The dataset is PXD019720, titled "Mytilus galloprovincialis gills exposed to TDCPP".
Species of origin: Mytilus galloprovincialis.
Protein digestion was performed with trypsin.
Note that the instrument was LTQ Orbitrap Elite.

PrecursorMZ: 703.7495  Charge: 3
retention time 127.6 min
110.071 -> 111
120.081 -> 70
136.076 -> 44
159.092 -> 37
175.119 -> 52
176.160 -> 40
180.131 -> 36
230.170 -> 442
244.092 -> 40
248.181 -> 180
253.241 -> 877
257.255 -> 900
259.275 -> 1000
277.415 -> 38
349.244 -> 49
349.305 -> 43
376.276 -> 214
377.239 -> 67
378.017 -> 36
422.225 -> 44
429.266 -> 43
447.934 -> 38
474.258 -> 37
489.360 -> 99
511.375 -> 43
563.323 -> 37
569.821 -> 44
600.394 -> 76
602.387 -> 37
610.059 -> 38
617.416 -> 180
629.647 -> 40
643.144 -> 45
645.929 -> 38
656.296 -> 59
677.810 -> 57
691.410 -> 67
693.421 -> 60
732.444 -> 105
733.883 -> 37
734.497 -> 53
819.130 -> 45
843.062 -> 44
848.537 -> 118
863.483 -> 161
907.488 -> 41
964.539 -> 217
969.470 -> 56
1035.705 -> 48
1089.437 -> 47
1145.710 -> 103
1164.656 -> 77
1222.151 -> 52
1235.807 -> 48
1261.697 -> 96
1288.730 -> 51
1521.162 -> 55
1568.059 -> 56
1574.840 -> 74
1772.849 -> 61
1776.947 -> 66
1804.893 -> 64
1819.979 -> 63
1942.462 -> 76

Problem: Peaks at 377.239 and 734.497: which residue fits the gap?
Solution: The peaks are 357.258 apart, matching lysine (K) with a TMT 6/10/11-plex tag with residue mass 357.258.

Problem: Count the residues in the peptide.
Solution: 12 residues long.

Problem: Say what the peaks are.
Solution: 376.276 y1 +K(+229.16); 489.360 y2 +L; 617.416 y3 +Q; 732.444 y4 +D; 863.483 y5 +M; 964.539 y6 +T; 1164.656 y8 +SI; 1261.697 y9 +P; 377.239 b1 +(+229.16)-F; 734.497 b2 +K(+229.16); 848.537 b3 +N; 1145.710 b6 +PSI; 180.131 y1-NH3 2+; 600.394 y3-NH3; 474.258 y6-NH3 2+; 349.244 a1; 120.081 F immonium; 230.170 cleaved tag

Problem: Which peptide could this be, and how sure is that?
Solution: (+229.16)-FK(+229.16)NPSITMDQLK(+229.16), probability 99%

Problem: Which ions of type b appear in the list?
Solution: b1, b2, b3 and b6.

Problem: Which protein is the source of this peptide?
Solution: carbonyl reductase (NADPH) (MGAL_10B076984, A0A8B6HLT3), residues 353 to 364; number of other genes with the same peptide: 1.

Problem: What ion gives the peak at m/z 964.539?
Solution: The m/z 964.539 peak is y6, meaning the last 6 residues (TMDQLK), charge 1+.

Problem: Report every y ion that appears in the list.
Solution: y1, y2, y3, y4, y5, y6, y8 and y9.